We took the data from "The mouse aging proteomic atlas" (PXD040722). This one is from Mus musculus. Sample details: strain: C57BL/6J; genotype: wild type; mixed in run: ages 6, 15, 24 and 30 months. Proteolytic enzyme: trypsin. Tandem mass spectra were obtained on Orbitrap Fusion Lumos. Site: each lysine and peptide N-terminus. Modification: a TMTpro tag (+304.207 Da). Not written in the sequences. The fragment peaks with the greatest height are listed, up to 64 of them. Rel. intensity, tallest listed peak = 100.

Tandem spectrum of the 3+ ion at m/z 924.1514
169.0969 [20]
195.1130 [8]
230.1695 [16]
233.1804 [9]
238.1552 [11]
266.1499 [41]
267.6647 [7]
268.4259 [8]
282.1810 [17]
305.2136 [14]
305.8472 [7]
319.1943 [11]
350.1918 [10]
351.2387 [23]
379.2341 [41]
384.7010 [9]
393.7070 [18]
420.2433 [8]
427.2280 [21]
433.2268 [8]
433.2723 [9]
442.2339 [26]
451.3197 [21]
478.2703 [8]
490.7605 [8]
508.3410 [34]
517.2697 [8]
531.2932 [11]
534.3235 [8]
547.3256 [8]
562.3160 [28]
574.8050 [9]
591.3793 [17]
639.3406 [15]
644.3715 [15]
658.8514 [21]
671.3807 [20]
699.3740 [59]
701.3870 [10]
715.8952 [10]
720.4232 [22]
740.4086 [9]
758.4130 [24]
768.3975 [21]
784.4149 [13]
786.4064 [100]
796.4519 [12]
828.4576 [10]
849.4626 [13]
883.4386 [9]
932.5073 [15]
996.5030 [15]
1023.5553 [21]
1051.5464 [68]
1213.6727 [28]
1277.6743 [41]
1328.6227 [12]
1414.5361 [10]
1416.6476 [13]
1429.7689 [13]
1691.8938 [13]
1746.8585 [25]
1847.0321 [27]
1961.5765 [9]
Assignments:
mz,ion
451.3197,y1 +K
508.3410,y2 +G
784.4149,y4 +EM[Oxidation]
433.2723,b2 +GA
562.3160,b3 +E
699.3740,b4 +H
350.1918,b4++
786.4064,b5 +S
393.7070,b5++
442.2339,b6++ +P
490.7605,b7++ +P
1051.5464,b8 +A
574.8050,b9++ +P
658.8514,b11++ +PA
1429.7689,b12 +L
591.3793,y3-CH4SO
720.4232,y4-CH4SO
849.4626,y5-CH4SO
996.5030,y6-CH4SO
1277.6743,y9-CH4SO
768.3975,b5-H2O
384.7010,b5-H2O++
433.2268,b6-H2O++
517.2697,b8-H2O++
534.3235,a3
671.3807,a4
758.4130,a5
1023.5553,a8
169.0969,internal PA
195.1130,internal PP
266.1499,internal PPA
282.1810,internal PAL
379.2341,internal PPAL
531.2932,internal PPAPPA
547.3256,internal PAPPAL
305.2136,cleaved tag
Possible identities:
- GAEHSPPAPPALPALM[Oxidation]EEM[Oxidation]GK	99%
Modifications: oxidation on M16 and oxidation on M19 | Molecular formula: C109[13C]14H198N26[15N]4O37S2 | Monoisotopic mass: 2769.4327 Da | Matched intensity: 69% | Cleavages seen: 13 of 20 | Taxon: Mus musculus | Order taken from the database: G1-A2, P10-A11, P13-E17, E18-M19